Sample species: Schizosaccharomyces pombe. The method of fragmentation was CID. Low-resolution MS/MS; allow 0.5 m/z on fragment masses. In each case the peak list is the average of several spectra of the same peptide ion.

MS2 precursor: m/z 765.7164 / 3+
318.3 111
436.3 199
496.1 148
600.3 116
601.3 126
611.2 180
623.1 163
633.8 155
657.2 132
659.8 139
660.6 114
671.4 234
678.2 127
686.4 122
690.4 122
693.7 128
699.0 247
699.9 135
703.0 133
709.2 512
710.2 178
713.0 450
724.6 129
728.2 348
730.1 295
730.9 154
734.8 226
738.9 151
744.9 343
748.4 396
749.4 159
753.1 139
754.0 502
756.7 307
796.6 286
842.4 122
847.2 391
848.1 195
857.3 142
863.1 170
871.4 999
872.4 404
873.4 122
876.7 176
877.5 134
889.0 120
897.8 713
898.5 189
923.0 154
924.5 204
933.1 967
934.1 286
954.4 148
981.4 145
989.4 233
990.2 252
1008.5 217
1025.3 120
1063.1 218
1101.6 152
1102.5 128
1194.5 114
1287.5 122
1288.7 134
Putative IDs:
#1 GLFLATTHLFWHPYGSYER - 99%
Matched intensity: 49%
Bond coverage: 12 of 18
Source protein: Probable RNA exonuclease C9B6.11c (SPBC9B6.11c, Q9Y7M8)
Residues: 253-271
Species: Schizosaccharomyces pombe
Peaks accounted for:
  871.4 y7
  933.1 y15 2+
  897.8 y14 2+
  709.2 y17 3+
  713.0 b12 2+
  872.4 y7 iso1
  847.2 y13 2+
  728.2 y11 2+
  796.6 y12 2+
  671.4 y10 2+
  989.4 y16 2+
  1063.1 y17 2+
  1008.5 y8
  436.3 y7 2+
  611.2 y5
  1101.6 b10
  954.4 b9
  1102.5 b10 iso1
  1287.5 b11
  686.4 b7-H2O
  1194.5 y9
  318.3 b3